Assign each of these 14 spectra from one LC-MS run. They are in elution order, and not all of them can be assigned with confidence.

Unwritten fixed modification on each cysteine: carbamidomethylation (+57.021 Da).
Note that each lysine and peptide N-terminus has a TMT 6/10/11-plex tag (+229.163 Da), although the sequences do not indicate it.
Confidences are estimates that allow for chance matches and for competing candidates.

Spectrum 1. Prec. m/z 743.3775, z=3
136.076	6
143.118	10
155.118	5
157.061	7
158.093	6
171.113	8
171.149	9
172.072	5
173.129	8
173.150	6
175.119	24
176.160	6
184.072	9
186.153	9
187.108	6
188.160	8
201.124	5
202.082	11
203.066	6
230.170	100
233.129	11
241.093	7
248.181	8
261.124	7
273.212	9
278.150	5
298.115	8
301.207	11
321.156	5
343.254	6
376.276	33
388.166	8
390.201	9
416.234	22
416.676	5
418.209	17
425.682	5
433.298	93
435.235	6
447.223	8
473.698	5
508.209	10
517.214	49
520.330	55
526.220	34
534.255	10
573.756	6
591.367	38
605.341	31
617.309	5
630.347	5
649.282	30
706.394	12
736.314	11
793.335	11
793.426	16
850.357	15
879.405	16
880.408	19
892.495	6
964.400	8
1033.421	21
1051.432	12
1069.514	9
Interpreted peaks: {"376.28": "y1 +K", "433.30": "y2 +G", "520.33": "y3 +S", "591.37": "y4 +A", "706.39": "y5 +D", "793.43": "y6 +S", "892.50": "y7 +V", "390.20": "b1 +C", "447.22": "b2 +G", "534.26": "b3 +S", "649.28": "b4 +D", "736.31": "b5 +S", "793.34": "b6 +G", "850.36": "b7 +G", "964.40": "b8 +N", "1051.43": "b9 +S", "1033.42": "b9-H2O", "143.12": "internal-AV-CO", "171.11": "internal-AV", "172.07": "internal-GN", "173.13": "internal-SI-CO", "184.07": "internal-NS-H2O", "187.11": "internal-VS", "201.12": "internal-SI", "202.08": "internal-NS", "203.07": "internal-SD", "230.17": "whole tag"}
Match: CGSDSGGNSIAVVSDASGK at M+2, probability 99%

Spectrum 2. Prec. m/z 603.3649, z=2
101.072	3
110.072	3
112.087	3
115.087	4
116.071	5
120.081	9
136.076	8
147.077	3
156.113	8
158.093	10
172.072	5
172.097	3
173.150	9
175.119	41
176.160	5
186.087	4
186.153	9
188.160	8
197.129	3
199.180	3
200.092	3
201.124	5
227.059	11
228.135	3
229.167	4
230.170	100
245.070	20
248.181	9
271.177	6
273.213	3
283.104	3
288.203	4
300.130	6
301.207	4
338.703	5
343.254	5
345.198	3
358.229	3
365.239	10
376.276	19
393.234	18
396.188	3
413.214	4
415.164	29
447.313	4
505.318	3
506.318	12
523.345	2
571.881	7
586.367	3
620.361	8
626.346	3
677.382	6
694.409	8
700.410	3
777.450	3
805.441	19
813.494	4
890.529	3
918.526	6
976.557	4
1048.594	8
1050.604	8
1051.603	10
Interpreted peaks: {"175.12": "y1 +R", "288.20": "y2 +L", "586.37": "y5 +GQI", "700.41": "y6 +N", "813.49": "y7 +L", "393.23": "b1 +Y", "506.32": "b2 +L", "620.36": "b3 +N", "677.38": "b4 +G", "805.44": "b5 +Q", "918.53": "b6 +I", "158.09": "y1-NH3", "271.18": "y2-NH3", "365.24": "a1", "777.45": "a5", "890.53": "a6", "300.13": "internal-NGQ", "413.21": "internal-LNGQ", "101.07": "immonium Q", "112.09": "immonium R-NH3", "136.08": "immonium Y", "230.17": "whole tag"}
Match: YLNGQILR, probability 99%

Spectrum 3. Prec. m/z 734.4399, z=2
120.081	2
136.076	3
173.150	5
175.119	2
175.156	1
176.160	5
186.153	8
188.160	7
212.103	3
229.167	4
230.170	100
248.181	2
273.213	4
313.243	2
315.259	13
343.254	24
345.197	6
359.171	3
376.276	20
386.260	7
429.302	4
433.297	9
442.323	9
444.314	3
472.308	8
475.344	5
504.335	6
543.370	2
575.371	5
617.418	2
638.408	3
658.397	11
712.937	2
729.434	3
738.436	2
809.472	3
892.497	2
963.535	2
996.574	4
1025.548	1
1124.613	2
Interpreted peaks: {"376.28": "y1 +K", "433.30": "y2 +G", "504.34": "y3 +A", "575.37": "y4 +A", "738.44": "y5 +Y", "809.47": "y6 +A", "1025.55": "y8 +TD", "1124.61": "y9 +V", "343.25": "b1 +L", "442.32": "b2 +V", "543.37": "b3 +T", "658.40": "b4 +D", "729.43": "b5 +A", "892.50": "b6 +Y", "963.54": "b7 +A", "315.26": "a1", "136.08": "immonium Y", "230.17": "whole tag"}
Match: LVTDAYAAGK at M+1, probability 99%

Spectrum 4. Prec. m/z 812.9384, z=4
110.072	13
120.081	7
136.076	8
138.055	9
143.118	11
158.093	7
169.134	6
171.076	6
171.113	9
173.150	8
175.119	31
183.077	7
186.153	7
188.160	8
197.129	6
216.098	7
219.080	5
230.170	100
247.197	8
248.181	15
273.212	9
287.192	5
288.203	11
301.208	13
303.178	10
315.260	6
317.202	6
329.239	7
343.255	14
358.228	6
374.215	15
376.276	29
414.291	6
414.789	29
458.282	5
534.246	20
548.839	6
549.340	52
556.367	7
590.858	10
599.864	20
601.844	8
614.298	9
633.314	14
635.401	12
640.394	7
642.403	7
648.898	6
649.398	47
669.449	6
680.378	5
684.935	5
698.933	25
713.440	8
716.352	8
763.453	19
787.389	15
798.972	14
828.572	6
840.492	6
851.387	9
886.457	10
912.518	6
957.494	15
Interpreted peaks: {"175.12": "y1 +R", "303.18": "y2 +Q", "374.22": "y3 +A", "534.25": "y4 +C", "633.31": "y5 +V", "851.39": "y7 +AM(ox)", "287.19": "b1 +G", "358.23": "b2 +A", "828.57": "b4 +LK", "414.79": "b4++", "549.34": "b7++ +PGD", "599.86": "b8++ +T", "649.40": "b9++ +V", "698.93": "b10++ +V", "763.45": "b11++ +E", "798.97": "b12++ +A", "158.09": "y1-NH3", "716.35": "y6-CH4SO", "787.39": "y7-CH4SO", "886.46": "y8-CH4SO", "957.49": "y9-CH4SO", "590.86": "b8-H2O++", "640.39": "b9-H2O++", "840.49": "b13-H2O++", "912.52": "b15-H2O++", "143.12": "internal-GI-CO", "171.11": "internal-GI", "216.10": "internal-NT", "219.08": "internal-AM(ox)", "230.17": "whole tag"}
Match: GALKPGDTVVEATSGNTGIAVAM(ox)VCAQR at M+1, probability 99%

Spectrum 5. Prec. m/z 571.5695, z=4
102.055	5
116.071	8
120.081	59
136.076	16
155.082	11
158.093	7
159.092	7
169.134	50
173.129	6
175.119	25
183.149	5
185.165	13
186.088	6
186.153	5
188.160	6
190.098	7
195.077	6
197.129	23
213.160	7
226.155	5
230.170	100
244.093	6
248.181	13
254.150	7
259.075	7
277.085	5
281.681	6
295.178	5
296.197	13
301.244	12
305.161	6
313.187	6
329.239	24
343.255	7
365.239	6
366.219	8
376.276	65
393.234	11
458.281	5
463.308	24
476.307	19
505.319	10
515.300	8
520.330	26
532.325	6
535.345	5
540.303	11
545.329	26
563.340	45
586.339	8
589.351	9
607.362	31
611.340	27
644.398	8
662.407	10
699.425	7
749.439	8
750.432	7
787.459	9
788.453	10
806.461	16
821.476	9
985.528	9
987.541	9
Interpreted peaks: {"376.28": "y1 +K", "463.31": "y2 +S", "520.33": "y3 +G", "607.36": "y4 +S", "329.24": "b1 +V", "476.31": "b2 +F", "563.34": "b3 +S", "662.41": "b4 +V", "749.44": "b5 +S", "806.46": "b6 +G", "589.35": "y4-H2O", "295.18": "y4-H2O++", "545.33": "b3-H2O", "644.40": "b4-H2O", "788.45": "b6-H2O", "301.24": "a1", "535.35": "a3", "155.08": "internal-GP", "158.09": "internal-AN-CO", "169.13": "internal-PV-CO", "185.17": "internal-VI-CO", "186.09": "internal-AN", "197.13": "internal-PV", "213.16": "internal-VI", "244.09": "internal-NE", "254.15": "internal-GPV", "259.08": "internal-EM(ox)-H2O", "277.09": "internal-EM(ox)", "296.20": "internal-PVV", "102.06": "immonium E", "120.08": "immonium F", "230.17": "whole tag"}
Match: VFSVSGPVVIANEM(ox)SGSK at M+1, probability 95%

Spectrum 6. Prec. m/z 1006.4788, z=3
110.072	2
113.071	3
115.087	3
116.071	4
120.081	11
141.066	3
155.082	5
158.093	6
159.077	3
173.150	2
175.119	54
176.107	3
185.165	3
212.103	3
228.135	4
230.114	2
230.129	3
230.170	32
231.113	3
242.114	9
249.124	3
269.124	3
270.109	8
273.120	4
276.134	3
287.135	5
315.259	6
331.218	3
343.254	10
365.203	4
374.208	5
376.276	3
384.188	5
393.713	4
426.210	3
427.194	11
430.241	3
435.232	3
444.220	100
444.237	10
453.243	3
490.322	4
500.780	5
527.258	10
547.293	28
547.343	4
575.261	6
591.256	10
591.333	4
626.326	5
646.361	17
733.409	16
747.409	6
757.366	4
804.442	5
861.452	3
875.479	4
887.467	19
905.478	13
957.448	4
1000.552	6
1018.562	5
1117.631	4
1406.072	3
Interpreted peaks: {"175.12": "y1 +R", "444.22": "y4 +PGD", "575.26": "y5 +M", "331.22": "b1 +T", "547.29": "b3 +TD", "646.36": "b4 +V", "747.41": "b5 +T", "905.48": "b7 +GT", "1018.56": "b8 +I", "1117.63": "b9 +V", "158.09": "y1-NH3", "273.12": "y2-NH3", "426.21": "y4-H2O", "427.19": "y4-NH3", "757.37": "y7-CH4SO", "957.45": "y9-CH4SO", "887.47": "b7-H2O", "1000.55": "b8-H2O", "141.07": "internal-TG-H2O", "155.08": "internal-PG", "159.08": "internal-TG", "212.10": "internal-SAA-H2O", "228.14": "internal-VQ", "230.11": "internal-SAA", "231.11": "internal-FT-H2O", "249.12": "internal-FT", "270.11": "internal-PGD", "276.13": "internal-QF", "287.14": "internal-GSAA", "120.08": "immonium F", "230.17": "whole tag"}
Match: TTDVTGTIVQFTGDDGSAAEM(ox)VMPGDR at M+1, probability 65% or TTDVTGTIVQFTGDDGSAAEMVM(ox)PGDR at M+1, probability 25%
Localization is not certain.

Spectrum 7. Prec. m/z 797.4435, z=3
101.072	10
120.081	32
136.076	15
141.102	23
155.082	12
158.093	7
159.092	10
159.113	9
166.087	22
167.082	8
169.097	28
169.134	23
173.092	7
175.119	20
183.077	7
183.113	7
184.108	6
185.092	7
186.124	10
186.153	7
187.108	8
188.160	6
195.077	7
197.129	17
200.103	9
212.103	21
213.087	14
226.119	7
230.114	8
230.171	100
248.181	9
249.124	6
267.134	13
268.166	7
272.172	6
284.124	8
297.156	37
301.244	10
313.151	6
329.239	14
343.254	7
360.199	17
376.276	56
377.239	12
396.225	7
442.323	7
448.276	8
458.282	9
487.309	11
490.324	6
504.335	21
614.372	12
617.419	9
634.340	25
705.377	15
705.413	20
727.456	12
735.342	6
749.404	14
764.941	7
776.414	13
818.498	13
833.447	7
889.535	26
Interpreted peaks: {"175.12": "y1 +R", "360.20": "y3 +GQ", "735.34": "y6 +PYD", "377.24": "b1 +F", "490.32": "b2 +L", "705.41": "b5 +SAG", "818.50": "b6 +I", "889.54": "b7 +A", "158.09": "y1-NH3", "101.07": "immonium Q", "120.08": "immonium F", "136.08": "immonium Y", "230.17": "whole tag"}
Match: FLSAGIAPAQVGVITPYDGQR at M+1, probability 90%

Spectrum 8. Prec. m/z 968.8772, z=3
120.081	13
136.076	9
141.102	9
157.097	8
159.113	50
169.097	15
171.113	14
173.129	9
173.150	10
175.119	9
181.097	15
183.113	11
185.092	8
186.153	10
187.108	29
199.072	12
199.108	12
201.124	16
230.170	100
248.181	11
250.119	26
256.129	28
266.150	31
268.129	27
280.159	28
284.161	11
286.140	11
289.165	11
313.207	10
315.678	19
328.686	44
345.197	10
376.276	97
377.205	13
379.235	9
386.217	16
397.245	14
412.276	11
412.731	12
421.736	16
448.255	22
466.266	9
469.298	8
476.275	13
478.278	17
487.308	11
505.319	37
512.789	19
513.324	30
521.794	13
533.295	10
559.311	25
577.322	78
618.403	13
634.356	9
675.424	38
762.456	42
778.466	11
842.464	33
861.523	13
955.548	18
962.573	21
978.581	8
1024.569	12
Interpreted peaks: {"376.28": "y1 +K", "505.32": "y2 +E", "618.40": "y3 +L", "675.42": "y4 +G", "762.46": "y5 +S", "861.52": "y6 +V", "962.57": "y7 +T", "377.21": "b1 +M(ox)", "476.28": "b2 +V", "577.32": "b3 +T", "842.46": "b6 +PPA", "955.55": "b7 +L", "487.31": "y2-H2O", "412.28": "b2-CH4SO", "513.32": "b3-CH4SO", "559.31": "b3-H2O", "778.47": "b6-CH4SO", "978.58": "b8-CH4SO", "1024.57": "b8-H2O", "266.15": "internal-PPA", "268.13": "internal-SPT-H2O", "286.14": "internal-SPT", "379.24": "internal-PPAL", "466.27": "internal-PPALS", "230.17": "whole tag"}
Match: M(ox)VTPPALSVSVESPTSITVSGLEK at M+1, probability 99%

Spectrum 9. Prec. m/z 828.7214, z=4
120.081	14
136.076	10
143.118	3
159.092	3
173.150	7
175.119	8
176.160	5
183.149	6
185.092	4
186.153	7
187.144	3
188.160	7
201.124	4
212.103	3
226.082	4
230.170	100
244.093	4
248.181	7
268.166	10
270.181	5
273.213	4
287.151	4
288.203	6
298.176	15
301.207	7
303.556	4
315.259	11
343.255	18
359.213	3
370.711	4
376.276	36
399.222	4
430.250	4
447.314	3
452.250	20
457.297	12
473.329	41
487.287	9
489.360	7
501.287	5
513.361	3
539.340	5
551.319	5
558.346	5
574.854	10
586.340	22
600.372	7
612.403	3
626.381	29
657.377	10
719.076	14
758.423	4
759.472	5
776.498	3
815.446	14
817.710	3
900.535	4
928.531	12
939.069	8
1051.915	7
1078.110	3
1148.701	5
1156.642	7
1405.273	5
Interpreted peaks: {"376.28": "y1 +K", "473.33": "y2 +P", "776.50": "y4 +FR", "1148.70": "y8", "574.85": "y8++", "939.07": "y12++", "626.38": "y12+++", "1078.11": "y14++ +YD", "719.08": "y14+++", "343.26": "b1 +L", "457.30": "b2 +N", "586.34": "b3 +E", "657.38": "b4 +A", "758.42": "b5 +T", "815.45": "b6 +G", "928.53": "b7 +I", "1156.64": "b9 +ID", "612.40": "y3-NH3", "759.47": "y4-NH3", "315.26": "a1", "558.35": "a3", "900.54": "a7", "226.08": "internal-NE-H2O", "244.09": "internal-NE", "399.22": "internal-GIID", "120.08": "immonium F", "136.08": "immonium Y", "230.17": "whole tag"}
Match: LNEATGIIDYDKLEESATIFRPK at M+1, probability 99%

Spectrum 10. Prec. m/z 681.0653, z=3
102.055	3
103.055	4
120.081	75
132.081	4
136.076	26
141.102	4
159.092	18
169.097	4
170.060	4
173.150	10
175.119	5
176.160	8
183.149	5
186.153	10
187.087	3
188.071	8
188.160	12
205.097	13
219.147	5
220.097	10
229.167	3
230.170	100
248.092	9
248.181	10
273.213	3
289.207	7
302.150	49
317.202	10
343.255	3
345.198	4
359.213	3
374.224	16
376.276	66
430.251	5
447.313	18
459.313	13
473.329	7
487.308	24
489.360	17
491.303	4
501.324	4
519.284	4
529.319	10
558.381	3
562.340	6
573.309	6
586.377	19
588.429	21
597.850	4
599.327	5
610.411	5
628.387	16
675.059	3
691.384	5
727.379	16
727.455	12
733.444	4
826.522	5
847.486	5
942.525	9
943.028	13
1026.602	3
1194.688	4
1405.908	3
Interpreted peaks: {"376.28": "y1 +K", "489.36": "y2 +L", "588.43": "y3 +V", "1026.60": "y7", "1194.69": "y9 +PA", "597.85": "y9++", "317.20": "b1 +S", "374.22": "b2 +G", "487.31": "b3 +L", "586.38": "b4 +V", "733.44": "b5 +F", "847.49": "b6 +N", "289.21": "a1", "459.31": "a3", "558.38": "a4", "675.06": "parent-H2O+++", "120.08": "immonium F", "230.17": "whole tag"}
Match: SGLVFNPATSLDVLK with a sodium ion in place of a proton (+21.982 Da) (unlocalised), probability 90%

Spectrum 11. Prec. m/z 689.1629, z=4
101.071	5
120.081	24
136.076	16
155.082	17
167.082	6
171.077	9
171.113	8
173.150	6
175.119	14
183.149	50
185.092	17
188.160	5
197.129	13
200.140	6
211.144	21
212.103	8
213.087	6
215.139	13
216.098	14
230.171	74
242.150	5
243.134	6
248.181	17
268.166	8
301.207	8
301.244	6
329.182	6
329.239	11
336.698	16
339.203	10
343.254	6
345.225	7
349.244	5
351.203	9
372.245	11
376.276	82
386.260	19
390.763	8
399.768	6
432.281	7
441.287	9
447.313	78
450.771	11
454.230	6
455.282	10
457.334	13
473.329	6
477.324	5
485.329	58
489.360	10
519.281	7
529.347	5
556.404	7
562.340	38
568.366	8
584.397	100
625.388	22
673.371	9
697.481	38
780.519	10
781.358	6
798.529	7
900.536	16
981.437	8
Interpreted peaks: {"376.28": "y1 +K", "447.31": "y2 +A", "562.34": "y3 +D", "900.54": "y6 +PLQ", "450.77": "y6++", "329.24": "b1 +V", "386.26": "b2 +G", "485.33": "b3 +V", "584.40": "b4 +V", "697.48": "b5 +L", "798.53": "b6 +T", "673.37": "y4-NH3", "336.70": "y4-H2O++", "780.52": "b6-H2O", "301.24": "a1", "457.33": "a3", "556.40": "a4", "155.08": "internal-GP", "171.11": "internal-GL", "183.15": "internal-PL-CO", "197.13": "internal-LT-H2O", "211.14": "internal-PL", "212.10": "internal-GPG", "215.14": "internal-LT", "216.10": "internal-TN", "242.15": "internal-LQ", "268.17": "internal-PGL", "329.18": "internal-LTN", "339.20": "internal-PLQ", "454.23": "internal-PLQD", "101.07": "immonium Q", "230.17": "whole tag"}
Match: VGVVLTTSGPGLTNIITPLQDAK at M+1, probability 90%

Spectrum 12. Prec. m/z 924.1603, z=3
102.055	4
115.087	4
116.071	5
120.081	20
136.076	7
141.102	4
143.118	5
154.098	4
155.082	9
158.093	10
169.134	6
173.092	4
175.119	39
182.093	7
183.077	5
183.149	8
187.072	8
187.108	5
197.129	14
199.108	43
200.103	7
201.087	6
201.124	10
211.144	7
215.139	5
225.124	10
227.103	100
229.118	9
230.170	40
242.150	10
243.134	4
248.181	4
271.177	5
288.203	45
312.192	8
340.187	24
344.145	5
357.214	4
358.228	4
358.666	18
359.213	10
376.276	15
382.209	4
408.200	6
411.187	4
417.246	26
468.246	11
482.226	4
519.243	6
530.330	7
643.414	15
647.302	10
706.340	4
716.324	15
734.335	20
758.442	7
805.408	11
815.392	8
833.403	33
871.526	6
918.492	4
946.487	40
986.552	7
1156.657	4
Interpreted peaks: {"175.12": "y1 +R", "288.20": "y2 +L", "417.25": "y3 +E", "530.33": "y4 +I", "643.41": "y5 +L", "758.44": "y6 +D", "871.53": "y7 +I", "986.55": "y8 +D", "1156.66": "y10 +GL", "359.21": "b1 +E", "519.24": "b2 +C", "647.30": "b3 +Q", "734.34": "b4 +S", "833.40": "b5 +V", "946.49": "b6 +L", "158.09": "y1-NH3", "271.18": "y2-NH3", "716.32": "b4-H2O", "815.39": "b5-H2O", "706.34": "a4", "805.41": "a5", "918.49": "a6", "340.19": "internal-LPE", "344.15": "internal-DID", "468.25": "internal-PEIQ", "102.06": "immonium E", "230.17": "whole tag"}
Match: ECQSVLPEIQAEGLDIDLIELR at M+1, probability 99%

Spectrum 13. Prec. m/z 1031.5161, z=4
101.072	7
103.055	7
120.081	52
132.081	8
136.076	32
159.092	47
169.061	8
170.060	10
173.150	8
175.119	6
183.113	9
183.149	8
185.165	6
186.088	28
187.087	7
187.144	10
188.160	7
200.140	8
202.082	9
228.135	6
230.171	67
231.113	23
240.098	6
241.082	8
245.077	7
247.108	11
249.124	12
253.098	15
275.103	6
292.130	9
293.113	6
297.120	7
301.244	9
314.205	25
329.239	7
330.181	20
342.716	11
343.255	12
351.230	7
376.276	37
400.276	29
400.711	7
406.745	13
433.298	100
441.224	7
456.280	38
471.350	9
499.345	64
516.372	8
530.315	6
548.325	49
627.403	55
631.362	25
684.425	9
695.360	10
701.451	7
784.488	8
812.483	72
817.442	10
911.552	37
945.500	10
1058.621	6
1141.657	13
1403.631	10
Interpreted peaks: {"376.28": "y1 +K", "433.30": "y2 +G", "548.33": "y3 +D", "695.36": "y4 +M(ox)", "441.22": "y5++ +W", "343.26": "b1 +I", "400.28": "b2 +G", "499.35": "b3 +V", "627.40": "b4 +Q", "684.43": "b5 +G", "812.48": "b6 +Q", "911.55": "b7 +V", "1058.62": "b8 +F", "530.32": "y3-H2O", "631.36": "y4-CH4SO", "817.44": "y5-CH4SO", "945.50": "y7-CH4SO", "1141.66": "b9-H2O", "471.35": "a3", "784.49": "a6", "186.09": "internal-QG", "200.14": "internal-VQ-CO", "202.08": "internal-NS", "228.14": "internal-VQ", "231.11": "internal-FT-H2O", "245.08": "internal-DE", "249.12": "internal-FT", "275.10": "internal-YE-H2O", "292.13": "internal-QY", "293.11": "internal-YE", "314.21": "internal-TIV", "101.07": "immonium Q", "120.08": "immonium F", "136.08": "immonium Y", "159.09": "immonium W", "230.17": "whole tag"}
Match: IGVQGQVFTIVNSDEEQYQYENLIDGAWM(ox)DGK at M+2, probability 90%

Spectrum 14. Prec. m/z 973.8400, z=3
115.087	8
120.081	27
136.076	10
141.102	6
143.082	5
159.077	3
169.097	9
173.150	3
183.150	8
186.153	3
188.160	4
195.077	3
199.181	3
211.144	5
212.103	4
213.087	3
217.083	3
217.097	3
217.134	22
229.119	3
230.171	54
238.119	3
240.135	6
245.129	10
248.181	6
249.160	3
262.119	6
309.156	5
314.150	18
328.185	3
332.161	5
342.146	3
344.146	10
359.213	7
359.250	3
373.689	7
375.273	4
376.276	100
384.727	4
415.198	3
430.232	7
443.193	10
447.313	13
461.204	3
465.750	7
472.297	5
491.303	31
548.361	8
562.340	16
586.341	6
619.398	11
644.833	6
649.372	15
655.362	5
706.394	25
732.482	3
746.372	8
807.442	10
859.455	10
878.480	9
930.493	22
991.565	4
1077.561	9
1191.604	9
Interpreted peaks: {"376.28": "y1 +K", "491.30": "y2 +D", "562.34": "y3 +A", "649.37": "y4 +S", "706.39": "y5 +G", "807.44": "y6 +T", "878.48": "y7 +A", "991.57": "y8 +L", "359.21": "b1 +E", "472.30": "b2 +I", "586.34": "b3 +N", "746.37": "b4 +C", "859.46": "b5 +L", "930.49": "b6 +A", "1077.56": "b7 +F", "1191.60": "b8 +N", "359.25": "y1-NH3", "159.08": "internal-TG", "212.10": "internal-NP", "217.08": "internal-SE", "217.13": "internal-PF-CO", "245.13": "internal-PF", "262.12": "internal-FN", "314.15": "internal-PFS-H2O", "332.16": "internal-PFS", "461.20": "internal-PFSE", "120.08": "immonium F", "136.08": "immonium Y", "230.17": "whole tag"}
Match: EINCLAFNPFSEYLLATGSADK at M+1, probability 99%

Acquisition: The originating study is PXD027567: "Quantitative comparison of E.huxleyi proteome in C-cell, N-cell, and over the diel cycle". This one is from Emiliania huxleyi. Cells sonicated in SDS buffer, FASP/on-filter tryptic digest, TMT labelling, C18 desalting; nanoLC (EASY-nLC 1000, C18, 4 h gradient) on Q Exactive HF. Digestion protease: trypsin. Mass spectrometer Q Exactive HF, fragmentation HCD.